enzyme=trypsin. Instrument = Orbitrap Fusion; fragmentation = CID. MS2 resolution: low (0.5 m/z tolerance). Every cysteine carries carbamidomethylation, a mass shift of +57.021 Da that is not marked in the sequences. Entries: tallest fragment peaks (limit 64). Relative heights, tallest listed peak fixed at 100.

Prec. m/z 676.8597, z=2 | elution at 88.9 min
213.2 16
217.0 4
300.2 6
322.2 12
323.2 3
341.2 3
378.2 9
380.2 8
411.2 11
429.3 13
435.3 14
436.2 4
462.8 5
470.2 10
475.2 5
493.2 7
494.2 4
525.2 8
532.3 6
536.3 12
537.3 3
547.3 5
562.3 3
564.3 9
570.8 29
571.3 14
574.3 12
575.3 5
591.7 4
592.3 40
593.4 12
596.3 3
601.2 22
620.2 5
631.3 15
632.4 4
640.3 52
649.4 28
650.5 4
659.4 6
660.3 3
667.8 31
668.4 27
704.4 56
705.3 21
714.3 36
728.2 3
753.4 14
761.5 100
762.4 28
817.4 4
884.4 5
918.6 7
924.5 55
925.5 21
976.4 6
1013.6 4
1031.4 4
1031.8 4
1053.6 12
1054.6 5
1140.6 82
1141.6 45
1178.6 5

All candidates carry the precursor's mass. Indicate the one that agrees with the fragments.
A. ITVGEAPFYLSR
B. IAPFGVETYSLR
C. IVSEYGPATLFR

Best fit: C
Matching b and y ions: 4 for A, 7 for B and 20 for C.

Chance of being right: 0.99
Peak annotations:
  322.2 y2
  435.3 y3
  536.3 y4
  704.4 y6
  761.5 y7
  924.5 y8
  462.8 y8^2
  1053.6 y9
  1140.6 y10
  570.8 y10^2
  213.2 b2
  300.2 b3
  429.3 b4
  592.3 b5
  649.4 b6
  817.4 b8
  918.6 b9
  1178.6 b11
  411.2 b4-18
  574.3 b5-18
  631.3 b6-18
  1013.6 b10-18
  564.3 a5
  667.8 precursor-18^2
  436.2 y3 isotope
  537.3 y4 isotope
  593.4 b5 isotope
  632.4 b6-18 isotope
  650.5 b6 isotope
  705.3 y6 isotope
  762.4 y7 isotope
  925.5 y8 isotope
  1054.6 y9 isotope
  1141.6 y10 isotope